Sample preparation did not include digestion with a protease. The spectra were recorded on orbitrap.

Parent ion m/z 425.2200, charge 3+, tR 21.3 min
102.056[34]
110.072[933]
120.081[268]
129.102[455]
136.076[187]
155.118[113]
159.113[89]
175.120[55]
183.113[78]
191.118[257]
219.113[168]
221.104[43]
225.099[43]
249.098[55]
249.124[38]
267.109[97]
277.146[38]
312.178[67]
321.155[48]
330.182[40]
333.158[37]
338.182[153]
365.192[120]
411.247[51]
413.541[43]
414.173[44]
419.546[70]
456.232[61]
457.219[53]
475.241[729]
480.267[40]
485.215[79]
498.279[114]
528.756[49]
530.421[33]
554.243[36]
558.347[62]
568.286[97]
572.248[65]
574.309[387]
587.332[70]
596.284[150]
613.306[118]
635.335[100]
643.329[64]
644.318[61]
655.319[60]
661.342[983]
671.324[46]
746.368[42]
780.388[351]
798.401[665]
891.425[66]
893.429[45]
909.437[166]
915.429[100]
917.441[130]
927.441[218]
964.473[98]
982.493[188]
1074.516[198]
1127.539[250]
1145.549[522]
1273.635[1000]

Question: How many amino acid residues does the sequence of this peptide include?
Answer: 10 residues long.

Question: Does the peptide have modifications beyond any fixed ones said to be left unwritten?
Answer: No reportable modification.

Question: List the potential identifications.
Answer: KAFEHSVHRY (0.99)

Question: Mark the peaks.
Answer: 661.342 y5; 110.072 Imm-H; 475.241 y3; 798.401 y6; 1145.549 y9; 574.309 y4; 780.388 y6-H2O; 120.081 Imm-F; 191.118 internal-AF-CO; 1127.539 y9-H2O; 927.441 y7; 1074.516 y8; 136.076 Imm-Y; 219.113 internal-AF; 909.437 y7-H2O; 338.182 y2; 596.284 b5-NH3; 613.306 b5; 267.109 internal-EH; 485.215 internal-AFEH; 183.113 b2-NH3; 419.546 precursor-NH3³⁺; 643.329 y5-H2O; 644.318 y5-NH3; 249.098 internal-EH-H2O; 528.756 y8-H2O²⁺; 321.155 y2-NH3; 225.099 internal-HS; 480.267 internal-SVHR; 330.182 b3-NH3; 102.056 Imm-E

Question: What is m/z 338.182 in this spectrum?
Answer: The peak at m/z 338.182 is assigned to y2, which represents the last 2 residues (RY), charge 1+.